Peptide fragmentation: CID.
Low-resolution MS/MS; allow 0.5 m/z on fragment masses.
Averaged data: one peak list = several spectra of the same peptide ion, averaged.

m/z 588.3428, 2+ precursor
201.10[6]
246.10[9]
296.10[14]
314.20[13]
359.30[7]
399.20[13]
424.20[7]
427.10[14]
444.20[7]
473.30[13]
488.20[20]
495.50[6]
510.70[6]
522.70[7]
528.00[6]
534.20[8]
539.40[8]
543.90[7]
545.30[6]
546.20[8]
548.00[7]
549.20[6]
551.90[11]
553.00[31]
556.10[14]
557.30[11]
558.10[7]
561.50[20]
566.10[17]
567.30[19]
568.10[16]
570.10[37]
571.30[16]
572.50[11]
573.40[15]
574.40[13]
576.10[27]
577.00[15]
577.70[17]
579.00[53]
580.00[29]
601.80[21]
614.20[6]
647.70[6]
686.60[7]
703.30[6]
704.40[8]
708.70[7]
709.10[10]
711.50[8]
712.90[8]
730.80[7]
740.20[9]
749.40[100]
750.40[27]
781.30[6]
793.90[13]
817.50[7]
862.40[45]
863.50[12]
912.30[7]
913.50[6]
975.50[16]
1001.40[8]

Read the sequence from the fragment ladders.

The precursor appears at m/z 588.3428 with charge 2+; its neutral mass is 1174.671 Da.

y series, C-terminal end first, starting from the mass of water plus a proton (19.018):
y2 246.10: +227.08 = a gap that could be A + R, or K/Q + V, or L/I + N
y3 359.30: +113.20 = L/I
y4 473.30: +114.00 = N
y6 749.40: +276.10 = a gap that could be E + F, or E + M(+15.99), or L/I + Y
y7 862.40: +113.00 = L/I
y8 975.50: +113.10 = L/I
Subtract the last y ion from the whole peptide (MH+): 200.18 = a gap that could be A + E, or C + P, or L/I + S, or T + V

b ladder, starting at 1.007 for a proton, read from the N-terminus:
b2 201.10: +200.09 = a gap that could be A + E, or C + P, or L/I + S, or T + V
b3 314.20: +113.10 = L/I
b? 703.30: +389.10 = residues not identified by this step
b? 817.50: +114.20 = N
b? 1001.40: +183.90 = a gap that could be A + L/I, or P + S
Subtract the last b ion from the whole peptide (MH+, less water): 156.27 = R

From b 1001.40, y 246.10 and the neutral mass: 70.81 = A

Sequence with mass gaps: (200.09 Da)LL(276.10 Da)NLAR. L stands for leucine or isoleucine, which have the same mass.

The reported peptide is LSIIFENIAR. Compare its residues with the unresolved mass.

200.09: LS, 200.116 by calculation
276.10: FE, 276.111 by calculation
The peptide's calculated mass is 1174.671 Da.

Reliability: almost certain, 99%
Interpreted peaks:
ion	m/z
y6	749.40
p-H2O^2	579.00
y7	862.40
y6 iso1	750.40
y8^2	488.20
y8	975.50
b3-H2O	296.10
b3	314.20
a4	399.20
y4	473.30
y7 iso1	863.50
y2	246.10
b9	1001.40
b7	817.50
y3	359.30
b2	201.10
b6	703.30